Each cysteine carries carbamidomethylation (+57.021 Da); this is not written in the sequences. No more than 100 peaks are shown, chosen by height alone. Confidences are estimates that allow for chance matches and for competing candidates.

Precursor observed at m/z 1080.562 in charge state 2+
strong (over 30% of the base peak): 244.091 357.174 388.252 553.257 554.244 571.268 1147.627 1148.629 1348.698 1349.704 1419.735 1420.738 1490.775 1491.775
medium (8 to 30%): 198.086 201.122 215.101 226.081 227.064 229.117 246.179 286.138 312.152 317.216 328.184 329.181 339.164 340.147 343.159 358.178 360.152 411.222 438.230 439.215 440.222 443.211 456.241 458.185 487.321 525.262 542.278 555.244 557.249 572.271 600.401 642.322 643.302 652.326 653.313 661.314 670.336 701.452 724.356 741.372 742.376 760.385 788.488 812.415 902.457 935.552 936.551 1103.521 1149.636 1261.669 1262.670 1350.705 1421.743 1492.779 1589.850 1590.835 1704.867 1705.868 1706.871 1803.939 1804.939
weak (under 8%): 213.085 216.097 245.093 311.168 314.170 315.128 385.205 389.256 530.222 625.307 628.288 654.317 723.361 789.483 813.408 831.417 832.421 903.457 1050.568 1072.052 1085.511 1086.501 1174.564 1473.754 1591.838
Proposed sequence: QDIVDVAASNPDFSTLVAAVK
Certainty: 99%
Next best: none in contention
Chemical formula: C95H154N24O33
Explained intensity: 84%
Observed mass: 2159.109 Da
What each peak is:
* 201.12 = int(DI-CO)
* 213.09 = int(PD)
* 215.10 = int(VD)
* 216.10 = a2
* 226.08 = b2-H2O
* 227.06 = b2-NH3
* 229.12 = int(DI)
* 244.09 = b2
* 245.09 = b2 iso1
* 246.18 = y2
* 286.14 = int(DVA)
* 314.17 = int(VDV)
* 317.22 = y3
* 328.18 = int(DIV)
* 329.18 = a3
* 339.16 = b3-H2O
* 340.15 = b3-NH3
* 357.17 = b3
* 358.18 = b3 iso1
* 360.15 = int(PDF)
* 385.21 = int(VDVA)
* 388.25 = y4
* 389.26 = y4 iso1
* 438.23 = b4-H2O
* 439.22 = b4-NH3
* 440.22 = b4-NH3 iso1
* 443.21 = int(DIVD)
* 456.24 = b4
* 487.32 = y5
* 553.26 = b5-H2O
* 554.24 = b5-NH3
* 555.24 = b5-NH3 iso1
* 571.27 = b5
* 572.27 = b5 iso1
* 600.40 = y6
* 652.33 = b6-H2O
* 653.31 = b6-NH3
* 654.32 = b6-NH3 iso1
* 661.31 = int(PDFSTL)
* 670.34 = b6
* 701.45 = y7
* 723.36 = b7-H2O
* 741.37 = b7
* 742.38 = b7 iso1
* 788.49 = y8
* 812.42 = b8
* 935.55 = y9
* 936.55 = y9 iso1
* 1050.57 = y10
* 1147.63 = y11
* 1148.63 = y11 iso1
* 1149.64 = y11 iso2
* 1261.67 = y12
* 1262.67 = y12 iso1
* 1348.70 = y13
* 1349.70 = y13 iso1
* 1350.71 = y13 iso2
* 1419.74 = y14
* 1420.74 = y14 iso1
* 1421.74 = y14 iso2
* 1473.75 = y15-NH3
* 1490.78 = y15
* 1491.78 = y15 iso1
* 1492.78 = y15 iso2
* 1589.85 = y16
* 1704.87 = y17
* 1705.87 = y17 iso1
* 1706.87 = y17 iso2
* 1803.94 = y18
* 1804.94 = y18 iso1

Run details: Protease for the digest: trypsin. Data acquired on Q Exactive.